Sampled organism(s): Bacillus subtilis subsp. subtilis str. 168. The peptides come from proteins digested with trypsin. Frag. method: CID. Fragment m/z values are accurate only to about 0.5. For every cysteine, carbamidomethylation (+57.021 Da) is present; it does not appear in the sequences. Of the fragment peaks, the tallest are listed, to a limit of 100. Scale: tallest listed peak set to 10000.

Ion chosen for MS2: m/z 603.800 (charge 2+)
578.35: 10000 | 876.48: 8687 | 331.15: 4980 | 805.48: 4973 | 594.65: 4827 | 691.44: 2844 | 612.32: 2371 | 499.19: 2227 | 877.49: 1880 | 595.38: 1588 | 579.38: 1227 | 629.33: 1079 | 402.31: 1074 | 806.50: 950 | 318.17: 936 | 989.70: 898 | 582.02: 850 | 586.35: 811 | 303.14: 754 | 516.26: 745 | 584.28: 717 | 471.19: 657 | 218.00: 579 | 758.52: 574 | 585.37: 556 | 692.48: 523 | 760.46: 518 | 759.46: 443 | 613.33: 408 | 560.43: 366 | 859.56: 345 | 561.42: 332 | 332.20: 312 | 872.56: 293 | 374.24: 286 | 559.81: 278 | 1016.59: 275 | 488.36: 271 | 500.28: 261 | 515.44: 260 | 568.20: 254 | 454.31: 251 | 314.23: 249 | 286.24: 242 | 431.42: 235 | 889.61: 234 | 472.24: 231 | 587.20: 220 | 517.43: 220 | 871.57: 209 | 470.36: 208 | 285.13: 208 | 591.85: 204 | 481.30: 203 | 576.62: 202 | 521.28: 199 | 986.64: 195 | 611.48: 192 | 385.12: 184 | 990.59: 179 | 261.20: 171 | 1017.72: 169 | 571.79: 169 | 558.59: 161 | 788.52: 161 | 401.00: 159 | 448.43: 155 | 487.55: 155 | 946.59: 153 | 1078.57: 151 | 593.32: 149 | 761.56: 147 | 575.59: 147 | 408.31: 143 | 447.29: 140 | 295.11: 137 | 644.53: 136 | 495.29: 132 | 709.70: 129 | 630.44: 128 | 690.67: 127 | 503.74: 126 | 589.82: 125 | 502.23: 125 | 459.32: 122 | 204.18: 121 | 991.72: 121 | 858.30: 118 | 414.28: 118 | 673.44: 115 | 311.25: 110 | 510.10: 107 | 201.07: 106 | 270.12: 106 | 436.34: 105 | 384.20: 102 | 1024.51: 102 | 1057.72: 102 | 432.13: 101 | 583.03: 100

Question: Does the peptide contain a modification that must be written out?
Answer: No reportable modification.

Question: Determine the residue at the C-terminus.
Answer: Lysine, symbol K.

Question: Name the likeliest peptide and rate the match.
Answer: CGIANLPYGGGK (confident)

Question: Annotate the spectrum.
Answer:
ion	m/z
y6	578.35
y9	876.48
b3	331.15
y8	805.48
parent-H2O 2+	594.65
y7	691.44
b6-NH3	612.32
b5-NH3	499.19
y9 M+1	877.49
y6 M+1	579.38
b6	629.33
b4	402.31
y8 M+1	806.50
y4	318.17
y10	989.70
a3	303.14
b5	516.26
b2	218.00
y7 M+1	692.48
b6-NH3 M+1	613.33
a4	374.24
a5	488.36
b5-NH3 M+1	500.28
b5 M+1	517.43
b8-H2O	871.57
y5	481.30
y10 M+1	990.59
b6 M+1	630.44

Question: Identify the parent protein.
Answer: Catabolic NAD-specific glutamate dehydrogenase RocG (rocG, P39633), residues 105 to 116.

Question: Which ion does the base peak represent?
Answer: m/z 578.35 is due to y6, that is, the last 6 residues (PYGGGK), charge 1+.